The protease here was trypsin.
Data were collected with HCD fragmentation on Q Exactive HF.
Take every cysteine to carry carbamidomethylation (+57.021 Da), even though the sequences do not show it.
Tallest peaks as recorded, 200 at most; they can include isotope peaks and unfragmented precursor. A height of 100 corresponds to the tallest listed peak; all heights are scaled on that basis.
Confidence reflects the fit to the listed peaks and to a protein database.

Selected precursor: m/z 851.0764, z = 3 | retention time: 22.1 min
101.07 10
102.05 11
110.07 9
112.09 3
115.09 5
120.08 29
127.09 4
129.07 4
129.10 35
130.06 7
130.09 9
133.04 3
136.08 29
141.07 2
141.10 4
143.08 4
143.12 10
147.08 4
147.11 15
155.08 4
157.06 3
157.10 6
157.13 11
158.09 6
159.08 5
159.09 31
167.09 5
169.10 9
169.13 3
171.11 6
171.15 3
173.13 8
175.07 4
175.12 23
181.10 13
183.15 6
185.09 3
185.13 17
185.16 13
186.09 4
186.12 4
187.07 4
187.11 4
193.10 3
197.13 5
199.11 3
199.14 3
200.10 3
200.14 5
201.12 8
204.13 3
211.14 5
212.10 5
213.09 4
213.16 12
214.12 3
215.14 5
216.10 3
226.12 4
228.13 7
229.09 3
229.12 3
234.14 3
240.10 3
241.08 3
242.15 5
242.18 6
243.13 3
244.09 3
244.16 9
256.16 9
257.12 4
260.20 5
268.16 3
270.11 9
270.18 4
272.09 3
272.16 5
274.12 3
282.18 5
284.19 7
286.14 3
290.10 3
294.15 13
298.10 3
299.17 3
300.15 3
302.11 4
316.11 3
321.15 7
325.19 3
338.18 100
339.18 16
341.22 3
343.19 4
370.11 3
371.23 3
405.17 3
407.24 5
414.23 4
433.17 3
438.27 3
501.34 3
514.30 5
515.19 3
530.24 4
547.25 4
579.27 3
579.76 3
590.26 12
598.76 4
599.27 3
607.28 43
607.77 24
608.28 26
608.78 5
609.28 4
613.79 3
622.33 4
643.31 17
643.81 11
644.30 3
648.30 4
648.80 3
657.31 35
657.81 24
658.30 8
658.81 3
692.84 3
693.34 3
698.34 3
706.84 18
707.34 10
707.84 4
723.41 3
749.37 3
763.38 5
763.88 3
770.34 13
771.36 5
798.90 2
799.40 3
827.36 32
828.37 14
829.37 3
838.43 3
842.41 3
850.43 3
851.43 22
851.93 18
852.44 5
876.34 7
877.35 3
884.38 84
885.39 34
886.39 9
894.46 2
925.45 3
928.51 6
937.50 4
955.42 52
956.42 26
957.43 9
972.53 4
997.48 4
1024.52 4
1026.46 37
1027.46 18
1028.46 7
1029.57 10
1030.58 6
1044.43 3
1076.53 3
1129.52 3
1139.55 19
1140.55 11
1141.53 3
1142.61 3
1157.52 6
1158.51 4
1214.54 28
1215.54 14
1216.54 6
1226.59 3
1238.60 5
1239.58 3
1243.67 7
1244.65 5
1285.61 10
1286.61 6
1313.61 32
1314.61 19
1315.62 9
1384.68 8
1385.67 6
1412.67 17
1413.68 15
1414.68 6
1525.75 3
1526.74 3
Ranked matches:
1) SSDWDERPALGVVLAAGGYPGDYR, probability 99%
Chemical formula: C113H167N31O37; Calculated mass: 2550.2139 Da; Mass error: -2.6 ppm; Matched intensity: 71%; Cleavages seen: 16 of 23; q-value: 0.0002; Residues the ladder does not order: W4-R7, P8-A9, P20-D22
Ions assigned:
* 101.07 = int AG-CO
* 102.05 = E immonium
* 112.09 = R-NH3 immonium
* 115.09 = int AA-CO
* 127.09 = int PG-CO
* 129.07 = int AG
* 129.10 = int GV-CO
* 136.08 = Y immonium
* 141.10 = int PA-CO
* 143.08 = int AA
* 143.12 = int LG-CO
* 147.08 = a2
* 155.08 = int PG
* 157.06 = b2-H2O
* 157.10 = int GV
* 157.13 = int AL-CO
* 158.09 = y1-NH3
* 159.09 = W immonium
* 169.10 = int PA
* 171.11 = int LG
* 171.15 = int VV-CO
* 175.07 = b2
* 175.12 = y1
* 185.13 = int AL
* 185.16 = int VL-CO
* 186.09 = int AGG
* 199.14 = int VV
* 200.10 = int AAG
* 213.16 = int VL
* 242.15 = int ALG
* 256.16 = int GVV
* 257.12 = int AAGG
* 270.11 = int PGD
* 270.18 = int LGV
* 272.09 = b3-H2O
* 274.12 = int DW-CO
* 282.18 = int PAL
* 284.19 = int VLA
* 290.10 = b3
* 302.11 = int DW
* 321.15 = y2-NH3
* 338.18 = y2
* 339.18 = y2 isotope
* 341.22 = int ALGV
* 433.17 = int YPGD
* 438.27 = int PALGV
* 579.27 = b10++
* 579.76 = b10++ isotope
* 590.26 = y5-NH3
* 598.76 = b11-H2O++
* 599.27 = b11-H2O++ isotope
* 607.28 = y5
* 607.77 = b11++
* 608.28 = b11++ isotope
* 608.78 = b11++ 2nd isotope
* 609.28 = b11++ 3rd isotope
* 648.30 = b12-H2O++
* 648.80 = b12-H2O++ isotope
* 657.31 = b12++
* 657.81 = b12++ isotope
* 706.84 = b13++
* 707.34 = b13++ isotope
* 707.84 = b13++ 2nd isotope
* 763.38 = b14++
* 763.88 = b14++ isotope
* 770.34 = y6
* 798.90 = b15++
* 799.40 = b15++ isotope
* 827.36 = y7
* 828.37 = y7 isotope
* 829.37 = y7 2nd isotope
* 876.34 = b7
* 884.38 = y8
* 885.39 = y8 isotope
* 886.39 = y8 2nd isotope
* 955.42 = y9
* 956.42 = y9 isotope
* 957.43 = y9 2nd isotope
* 1026.46 = y10
* 1027.46 = y10 isotope
* 1028.46 = y10 2nd isotope
* 1044.43 = b9
* 1129.52 = a10
* 1139.55 = y11
* 1140.55 = y11 isotope
* 1157.52 = b10
* 1214.54 = b11
* 1215.54 = b11 isotope
* 1216.54 = b11 2nd isotope
* 1285.61 = a12
* 1313.61 = b12
* 1314.61 = b12 isotope
* 1315.62 = b12 2nd isotope
* 1384.68 = a13
* 1412.67 = b13
* 1413.68 = b13 isotope
* 1414.68 = b13 2nd isotope
* 1525.75 = b14
* 1526.74 = b14 isotope